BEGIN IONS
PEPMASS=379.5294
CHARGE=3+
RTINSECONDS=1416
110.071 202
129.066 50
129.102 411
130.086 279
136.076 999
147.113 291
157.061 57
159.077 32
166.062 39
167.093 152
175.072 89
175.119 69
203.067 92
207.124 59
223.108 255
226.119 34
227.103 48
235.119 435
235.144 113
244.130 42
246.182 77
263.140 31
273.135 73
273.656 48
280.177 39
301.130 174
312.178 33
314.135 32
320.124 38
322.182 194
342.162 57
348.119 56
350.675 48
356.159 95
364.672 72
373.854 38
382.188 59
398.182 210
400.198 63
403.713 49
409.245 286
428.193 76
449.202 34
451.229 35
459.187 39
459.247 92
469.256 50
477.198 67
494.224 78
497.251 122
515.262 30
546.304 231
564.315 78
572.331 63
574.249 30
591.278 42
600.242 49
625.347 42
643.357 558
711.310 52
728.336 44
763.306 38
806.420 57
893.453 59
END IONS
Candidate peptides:
- KN(deam)SYPHYVK, confident
Molecular formula: C53H77N13O15
Calculated mass: 1135.5662 Da
Precursor mass error: +0.1 ppm
Neutral mass: 1135.566 Da
Order taken from the database: K1-N2
Matched peaks: [(136.076, "imm(Y)"), (643.357, "y5"), (235.119, "PH internal"), (129.102, "y1-H2O"), (147.113, "y1"), (409.245, "y3"), (130.086, "y1-NH3"), (546.304, "y4"), (398.182, "YPH internal"), (110.071, "imm(H)"), (322.182, "y5++"), (301.130, "HY internal"), (497.251, "PHYV internal"), (235.144, "YV-CO internal"), (356.159, "b6-NH3++"), (203.067, "N(deam)S internal"), (175.072, "N(deam)S-CO internal"), (494.224, "b4"), (246.182, "y2"), (273.135, "HY-CO internal"), (364.672, "b6++"), (477.198, "b4-NH3"), (400.198, "HYV internal"), (207.124, "PH-CO internal"), (893.453, "y7"), (806.420, "y6"), (711.310, "b6-NH3"), (403.713, "y6++"), (227.103, "b2-NH3"), (273.656, "y4++"), (728.336, "b6"), (591.278, "b5"), (244.130, "b2"), (373.854, "precursor-NH3+++"), (226.119, "b2-H2O"), (314.135, "b3-NH3"), (263.140, "YV internal"), (574.249, "b5-NH3")]

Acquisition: Biological source: Homo sapiens. Sample conditions: clinical group: histologically normal; time: adult; material: heart; extract: SDS-PAGE gel protein fractionation; method: gel fractionation, LTQ Orbitrap Elite; fraction: 02. For digestion, trypsin was used. The fragmentation method was HCD.